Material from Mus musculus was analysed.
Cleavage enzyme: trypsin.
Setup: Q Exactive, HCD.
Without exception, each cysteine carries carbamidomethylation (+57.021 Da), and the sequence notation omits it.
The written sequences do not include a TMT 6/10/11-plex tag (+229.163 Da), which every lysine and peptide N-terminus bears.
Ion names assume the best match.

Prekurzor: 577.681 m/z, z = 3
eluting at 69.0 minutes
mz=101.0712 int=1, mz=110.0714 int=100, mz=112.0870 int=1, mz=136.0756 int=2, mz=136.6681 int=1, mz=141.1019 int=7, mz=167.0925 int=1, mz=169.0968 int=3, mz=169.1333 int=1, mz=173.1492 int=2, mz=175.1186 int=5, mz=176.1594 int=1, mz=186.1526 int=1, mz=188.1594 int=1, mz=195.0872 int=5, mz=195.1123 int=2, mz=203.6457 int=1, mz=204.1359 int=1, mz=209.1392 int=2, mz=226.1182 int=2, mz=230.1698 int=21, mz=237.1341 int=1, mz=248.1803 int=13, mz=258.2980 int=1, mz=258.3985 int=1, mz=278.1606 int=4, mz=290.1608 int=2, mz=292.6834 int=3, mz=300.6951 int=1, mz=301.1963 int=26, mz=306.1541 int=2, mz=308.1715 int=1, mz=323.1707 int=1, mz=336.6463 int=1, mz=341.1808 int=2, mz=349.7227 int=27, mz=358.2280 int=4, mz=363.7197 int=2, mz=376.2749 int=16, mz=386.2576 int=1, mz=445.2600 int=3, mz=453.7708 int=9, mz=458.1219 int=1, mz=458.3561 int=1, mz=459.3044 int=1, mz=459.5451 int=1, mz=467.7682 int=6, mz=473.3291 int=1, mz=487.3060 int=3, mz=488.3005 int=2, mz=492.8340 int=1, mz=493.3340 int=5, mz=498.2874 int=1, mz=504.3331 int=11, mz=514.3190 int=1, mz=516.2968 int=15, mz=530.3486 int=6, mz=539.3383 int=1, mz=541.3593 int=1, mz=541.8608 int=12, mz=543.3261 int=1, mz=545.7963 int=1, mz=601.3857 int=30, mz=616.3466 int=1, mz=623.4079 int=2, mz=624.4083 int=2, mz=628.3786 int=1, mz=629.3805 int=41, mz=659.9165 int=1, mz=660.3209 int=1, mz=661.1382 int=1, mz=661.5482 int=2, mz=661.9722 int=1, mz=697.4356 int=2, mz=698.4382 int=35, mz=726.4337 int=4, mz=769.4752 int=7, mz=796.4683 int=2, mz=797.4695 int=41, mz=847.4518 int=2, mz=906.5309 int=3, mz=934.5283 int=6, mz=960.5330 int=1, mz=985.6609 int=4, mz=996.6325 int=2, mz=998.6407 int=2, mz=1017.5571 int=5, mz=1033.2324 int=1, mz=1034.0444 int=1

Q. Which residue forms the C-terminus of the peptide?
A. Lysine, symbol K.

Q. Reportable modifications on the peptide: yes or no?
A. No modification to report.

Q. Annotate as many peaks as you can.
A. 101.07: imm. Q, 110.07: imm. H, 141.10: int PA-CO, 169.10: int PA, 195.11: int PP, 209.14: int HV-CO, 226.12: int PQ, 230.17: whole tag, 237.13: int HV, 292.68: y3-NH3^2, 301.20: y3^2, 306.15: int PAH, 308.17: int AHV, 323.17: int PPQ, 349.72: y4^2, 358.23: b1, 376.27: y1, 445.26: b2, 467.77: b7^2, 487.31: y2-NH3, 488.30: a3, 498.29: b3-H2O, 504.33: y2, 516.30: b3, 601.39: y3, 629.38: b4, 698.44: y4, 726.43: b5, 769.48: a6, 797.47: b6, 906.53: a7, 934.53: b7

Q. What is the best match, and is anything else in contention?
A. QSALPAHVPPQK
Match probability: 99%

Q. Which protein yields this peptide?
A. Prosaposin (Psap, Q61207), residues 426 to 437.